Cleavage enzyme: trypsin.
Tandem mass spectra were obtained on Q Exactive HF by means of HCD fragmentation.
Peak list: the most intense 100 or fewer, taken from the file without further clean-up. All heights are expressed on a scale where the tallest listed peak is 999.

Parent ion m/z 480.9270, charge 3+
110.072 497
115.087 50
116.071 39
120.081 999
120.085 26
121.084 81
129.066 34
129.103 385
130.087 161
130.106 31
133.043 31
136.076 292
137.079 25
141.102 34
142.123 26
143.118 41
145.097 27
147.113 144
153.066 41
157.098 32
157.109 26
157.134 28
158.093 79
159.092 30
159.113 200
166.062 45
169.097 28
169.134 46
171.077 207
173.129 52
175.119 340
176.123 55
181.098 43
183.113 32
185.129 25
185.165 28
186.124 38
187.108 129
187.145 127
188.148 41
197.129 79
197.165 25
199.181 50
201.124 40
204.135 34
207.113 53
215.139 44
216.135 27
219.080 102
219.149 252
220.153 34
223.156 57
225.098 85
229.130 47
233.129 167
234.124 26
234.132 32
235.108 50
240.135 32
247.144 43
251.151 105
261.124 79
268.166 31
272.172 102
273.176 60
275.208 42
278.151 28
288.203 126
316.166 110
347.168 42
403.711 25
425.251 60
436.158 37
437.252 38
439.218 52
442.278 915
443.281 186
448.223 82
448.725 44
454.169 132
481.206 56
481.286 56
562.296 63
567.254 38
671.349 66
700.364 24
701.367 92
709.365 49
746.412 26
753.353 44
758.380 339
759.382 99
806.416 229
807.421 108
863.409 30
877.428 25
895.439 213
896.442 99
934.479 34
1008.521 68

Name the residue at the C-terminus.
Arginine, symbol R.

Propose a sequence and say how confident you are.
VFSVIHSNDPVAR, confident, 99%

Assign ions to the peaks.
110.07 = immonium H, 120.08 = immonium F, 121.08 = immonium F isotope, 157.11 = y1-H2O, 158.09 = y1-NH3, 159.11 = int(SV-CO), 169.10 = int(SV-H2O), 169.13 = int(PV-CO), 175.12 = y1, 176.12 = y1 isotope, 187.11 = int(SV), 197.13 = int(PV), 207.11 = int(FS-CO), 219.15 = a2, 220.15 = a2 isotope, 223.16 = int(IH-CO), 225.10 = int(HS), 235.11 = int(FS), 247.14 = b2, 251.15 = int(IH), 268.17 = int(PVA), 316.17 = b3-H2O, 425.25 = y4-NH3, 437.25 = int(SVIH), 439.22 = y8-H2O²⁺, 442.28 = y4, 443.28 = y4 isotope, 448.22 = y8²⁺, 448.73 = y8²⁺ isotope, 454.17 = int(HSND), 671.35 = y6, 758.38 = y7, 759.38 = y7 isotope, 877.43 = y8-H2O, 895.44 = y8, 896.44 = y8 isotope, 1008.52 = y9

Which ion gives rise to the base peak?
Peak m/z 120.081 -> immonium F: the immonium ion of phenylalanine.

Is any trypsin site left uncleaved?
The peptide contains none.

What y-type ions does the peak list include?
y1, y4, y6, y7, y8 and y9.